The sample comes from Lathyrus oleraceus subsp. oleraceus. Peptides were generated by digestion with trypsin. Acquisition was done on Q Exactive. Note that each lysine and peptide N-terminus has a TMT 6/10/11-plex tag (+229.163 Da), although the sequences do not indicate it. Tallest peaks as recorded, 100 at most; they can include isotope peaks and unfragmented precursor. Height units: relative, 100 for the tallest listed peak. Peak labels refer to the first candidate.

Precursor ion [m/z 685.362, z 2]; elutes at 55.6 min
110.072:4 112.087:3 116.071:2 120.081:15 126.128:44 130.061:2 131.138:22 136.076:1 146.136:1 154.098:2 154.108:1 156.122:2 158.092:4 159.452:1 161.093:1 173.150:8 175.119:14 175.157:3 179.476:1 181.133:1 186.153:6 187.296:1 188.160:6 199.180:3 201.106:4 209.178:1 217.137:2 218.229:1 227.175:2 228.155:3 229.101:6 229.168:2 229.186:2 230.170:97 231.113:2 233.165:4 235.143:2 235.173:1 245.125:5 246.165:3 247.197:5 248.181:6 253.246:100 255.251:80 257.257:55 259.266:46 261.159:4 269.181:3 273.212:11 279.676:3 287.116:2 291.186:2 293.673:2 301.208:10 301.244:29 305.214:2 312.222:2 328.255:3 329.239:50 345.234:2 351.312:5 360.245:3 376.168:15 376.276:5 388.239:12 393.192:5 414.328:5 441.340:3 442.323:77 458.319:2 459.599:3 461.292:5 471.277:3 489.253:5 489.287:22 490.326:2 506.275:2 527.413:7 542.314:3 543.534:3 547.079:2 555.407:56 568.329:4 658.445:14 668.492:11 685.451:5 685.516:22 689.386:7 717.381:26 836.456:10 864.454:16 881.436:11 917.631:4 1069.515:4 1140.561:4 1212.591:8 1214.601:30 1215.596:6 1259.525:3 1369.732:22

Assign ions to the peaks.
112.087: imm R-NH3, 120.081: imm F, 126.128: tag reporter, 131.138: tag reporter, 158.092: y(1)-NH3+, 175.119: y(1)+, 230.170: whole tag, 245.125: y(2)-NH3+, 273.212: a(1)+, 301.208: b(1)+, 360.245: a(2)+, 376.168: y(3)-NH3+, 388.239: b(2)+, 393.192: y(3)+, 461.292: a(3)+, 471.277: b(3)-H2O+, 489.253: y(4)-NH3+, 489.287: b(3)+, 506.275: y(4)+, 568.329: b(4)-H2O+, 689.386: a(5)+, 717.381: b(5)+, 836.456: a(6)+, 864.454: b(6)+, 881.436: y(7)+, 1069.515: y(9)+

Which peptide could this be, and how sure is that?
ASTPMFLMSR
Certainty: firm